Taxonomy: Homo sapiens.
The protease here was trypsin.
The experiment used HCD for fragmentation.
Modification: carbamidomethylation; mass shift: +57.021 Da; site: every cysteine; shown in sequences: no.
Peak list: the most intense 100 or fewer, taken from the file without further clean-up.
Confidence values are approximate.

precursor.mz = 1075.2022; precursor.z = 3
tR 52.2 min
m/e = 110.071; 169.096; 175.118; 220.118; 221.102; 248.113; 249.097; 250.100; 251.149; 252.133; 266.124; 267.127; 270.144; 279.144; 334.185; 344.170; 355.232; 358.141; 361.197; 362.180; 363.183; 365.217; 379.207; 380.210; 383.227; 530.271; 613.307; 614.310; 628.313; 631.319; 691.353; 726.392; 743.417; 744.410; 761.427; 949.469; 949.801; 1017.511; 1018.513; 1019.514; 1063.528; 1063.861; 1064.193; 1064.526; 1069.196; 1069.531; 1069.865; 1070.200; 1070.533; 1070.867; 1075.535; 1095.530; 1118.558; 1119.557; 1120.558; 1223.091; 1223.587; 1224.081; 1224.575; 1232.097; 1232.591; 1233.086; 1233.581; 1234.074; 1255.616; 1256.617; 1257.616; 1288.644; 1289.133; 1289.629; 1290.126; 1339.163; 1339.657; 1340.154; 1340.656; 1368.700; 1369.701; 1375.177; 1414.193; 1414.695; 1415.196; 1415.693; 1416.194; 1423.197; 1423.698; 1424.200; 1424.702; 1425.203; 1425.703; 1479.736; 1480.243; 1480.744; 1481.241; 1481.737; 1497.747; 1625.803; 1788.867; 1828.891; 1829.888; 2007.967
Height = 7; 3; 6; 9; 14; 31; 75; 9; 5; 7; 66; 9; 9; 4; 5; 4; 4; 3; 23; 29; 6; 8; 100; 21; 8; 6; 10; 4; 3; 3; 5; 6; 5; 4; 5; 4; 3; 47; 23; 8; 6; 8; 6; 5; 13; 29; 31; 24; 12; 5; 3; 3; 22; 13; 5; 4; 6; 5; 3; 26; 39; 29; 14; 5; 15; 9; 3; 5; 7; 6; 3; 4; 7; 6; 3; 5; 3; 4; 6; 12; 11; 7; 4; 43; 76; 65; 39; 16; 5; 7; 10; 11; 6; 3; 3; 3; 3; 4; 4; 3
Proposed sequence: QHLPATLPEMVAFYQELHTPTQGQTMVR (confident, 99%)
Modified residues: none; Chemical formula: C143H223N39O42S2; Monoisotopic mass: 3222.5954 Da; Precursor mass error: -3.3 ppm; Bond coverage: 13 of 27; Taxon: Homo sapiens; Observed mass: 3222.585 Da; Order not fixed by the main ion series: Q1-H2, P4-A5, T6-L7, P8-M10, V11-F13, H18-T19, P20-Q22, G23-V27
Labelled peaks: b3 = 379.207 | y25++ isotope = 1423.698 | b2-NH3 = 249.097 | b2 = 266.124 | y25++ 2nd isotope = 1424.200 | y9 = 1017.511 | y25++ = 1423.197 | y21++ isotope = 1232.591 | y25++ 3rd isotope = 1424.702 | parent-NH3+++ isotope = 1069.865 | b2-H2O = 248.113 | b3-NH3 = 362.180 | y21++ 2nd isotope = 1233.086 | parent-NH3+++ = 1069.531 | y21++ = 1232.097 | parent-NH3+++ 2nd isotope = 1070.200 | y9 isotope = 1018.513 | b3-H2O = 361.197 | b10 = 1118.558 | b3 isotope = 380.210 | y11 = 1255.616 | y21++ 3rd isotope = 1233.581 | b10 isotope = 1119.557 | parent-H2O+++ = 1069.196 | y25-NH3++ = 1414.695 | parent-NH3+++ 3rd isotope = 1070.533 | y25-NH3++ isotope = 1415.196 | y26++ 2nd isotope = 1480.744 | y26++ isotope = 1480.243 | y11 isotope = 1256.617 | internal PAT = 270.144 | b2-NH3 isotope = 250.100 | b2 isotope = 267.127 | y9 2nd isotope = 1019.514 | internal LPAT = 383.227 | internal PAT-H2O = 252.133 | y25-NH3++ 2nd isotope = 1415.693 | y26++ = 1479.736 | imm H = 110.071 | y23++ isotope = 1339.657 | y21-H2O++ isotope = 1223.587 | y26++ 3rd isotope = 1481.241 | y1 = 175.118 | y25-H2O++ = 1414.193 | b5-NH3 = 530.271 | y23++ 2nd isotope = 1340.154 | b3-NH3 isotope = 363.183 | internal HL = 251.149 | y21-H2O++ 2nd isotope = 1224.081 | y12 = 1368.700 | b7 = 761.427 | b10 2nd isotope = 1120.558 | b7-H2O = 743.417 | y6 = 691.353 | y23++ = 1339.163 | y25-NH3++ 3rd isotope = 1416.194 | y21-H2O++ = 1223.091 | b19-NH3++ = 1095.530 | y11++ = 628.313 | y12 isotope = 1369.701 | y21-H2O++ 3rd isotope = 1224.575 | internal PEM = 358.141 | y23++ 3rd isotope = 1340.656 | y11 2nd isotope = 1257.616 | internal PA = 169.096 | y14 = 1625.803 | y15 = 1788.867 | y13 = 1497.747 | b6-NH3 = 631.319